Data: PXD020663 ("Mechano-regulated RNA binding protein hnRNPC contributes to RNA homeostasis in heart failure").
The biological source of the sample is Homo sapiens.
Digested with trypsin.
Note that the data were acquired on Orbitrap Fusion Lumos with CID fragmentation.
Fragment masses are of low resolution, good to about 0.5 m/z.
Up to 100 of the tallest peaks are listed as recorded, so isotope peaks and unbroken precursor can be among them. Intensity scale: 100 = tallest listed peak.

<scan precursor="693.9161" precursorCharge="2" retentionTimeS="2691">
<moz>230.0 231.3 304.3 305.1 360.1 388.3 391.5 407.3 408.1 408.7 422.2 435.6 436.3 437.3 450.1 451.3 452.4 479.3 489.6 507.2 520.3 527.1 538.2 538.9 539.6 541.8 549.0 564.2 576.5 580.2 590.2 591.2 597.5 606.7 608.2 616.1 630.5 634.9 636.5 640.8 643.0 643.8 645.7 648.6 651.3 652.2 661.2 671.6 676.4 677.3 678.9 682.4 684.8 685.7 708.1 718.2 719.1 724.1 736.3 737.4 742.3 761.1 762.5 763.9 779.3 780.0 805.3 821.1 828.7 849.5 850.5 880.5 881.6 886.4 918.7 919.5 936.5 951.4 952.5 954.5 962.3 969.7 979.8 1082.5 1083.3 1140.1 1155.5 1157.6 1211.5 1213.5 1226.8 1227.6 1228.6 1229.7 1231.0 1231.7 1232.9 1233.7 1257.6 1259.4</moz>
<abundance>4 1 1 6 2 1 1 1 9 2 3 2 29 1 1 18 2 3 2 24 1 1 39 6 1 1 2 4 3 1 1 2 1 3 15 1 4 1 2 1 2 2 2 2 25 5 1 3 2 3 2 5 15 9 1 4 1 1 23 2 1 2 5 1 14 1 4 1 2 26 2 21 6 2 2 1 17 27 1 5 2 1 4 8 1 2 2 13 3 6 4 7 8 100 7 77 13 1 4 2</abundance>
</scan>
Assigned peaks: [(538.2, "y2"), (436.3, "b1"), (951.4, "y6"), (849.5, "b5"), (651.3, "y3"), (507.2, "b2"), (736.3, "b4"), (880.5, "y5"), (451.3, "y1"), (936.5, "b6"), (608.2, "b3"), (684.8, "precursor-H2O++"), (779.3, "y4"), (408.1, "a1"), (881.6, "y5 13C"), (652.2, "y3 13C"), (762.5, "y4-NH3"), (718.2, "b4-H2O"), (479.3, "a2"), (452.4, "y1 13C"), (737.4, "b4 13C"), (850.5, "b5 13C"), (719.1, "b4-H2O 13C"), (952.5, "y6 13C"), (437.3, "b1 13C")]
Match: [TMTpro]-MATQISK[TMTpro]
Confidence: almost certain, 99%
PTMs: a TMTpro tag on the N-terminus and a TMTpro tag on K7
Monoisotopic mass: 1385.8198 Da
Error: -1.5 ppm
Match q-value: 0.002
Protein: Nebulette (NEBL, O76041)
Precursor neutral mass: 1385.818 Da
Residues the ladder does not order: none